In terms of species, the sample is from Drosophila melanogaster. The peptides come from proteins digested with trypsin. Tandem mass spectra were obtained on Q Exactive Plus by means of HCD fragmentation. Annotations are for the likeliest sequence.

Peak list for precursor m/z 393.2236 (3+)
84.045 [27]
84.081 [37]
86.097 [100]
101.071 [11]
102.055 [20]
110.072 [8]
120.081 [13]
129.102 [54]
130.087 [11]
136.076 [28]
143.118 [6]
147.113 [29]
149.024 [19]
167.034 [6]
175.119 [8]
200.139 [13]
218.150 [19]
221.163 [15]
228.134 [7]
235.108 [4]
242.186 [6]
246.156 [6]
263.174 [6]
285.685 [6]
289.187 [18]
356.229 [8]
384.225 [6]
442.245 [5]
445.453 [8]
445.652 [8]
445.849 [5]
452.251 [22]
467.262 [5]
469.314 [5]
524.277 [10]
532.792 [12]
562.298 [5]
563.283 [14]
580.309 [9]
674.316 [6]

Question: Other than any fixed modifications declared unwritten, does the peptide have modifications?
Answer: No modification to report.

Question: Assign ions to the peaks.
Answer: 147.113 is y1 +K, 218.150 is y2 +A, 289.187 is y3 +A, 452.251 is y4 +Y, 580.309 is y5 +Q, 532.792 is y9++, 242.186 is b2 +LK, 356.229 is b3 +N, 469.314 is b4 +I, 129.102 is y1-H2O, 130.087 is y1-NH3, 200.139 is y2-H2O, 563.283 is y5-NH3, 524.277 is y9-NH3++, 228.134 is int(NI), 235.108 is int(YA), 84.045 is immonium E-H2O, 84.081 is immonium K-NH3, 86.097 is immonium L/I, 101.071 is immonium Q, 102.055 is immonium E, 136.076 is immonium Y

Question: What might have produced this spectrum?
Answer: LKNIEQYAAK [99%]

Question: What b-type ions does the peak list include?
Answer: b2, b3 and b4.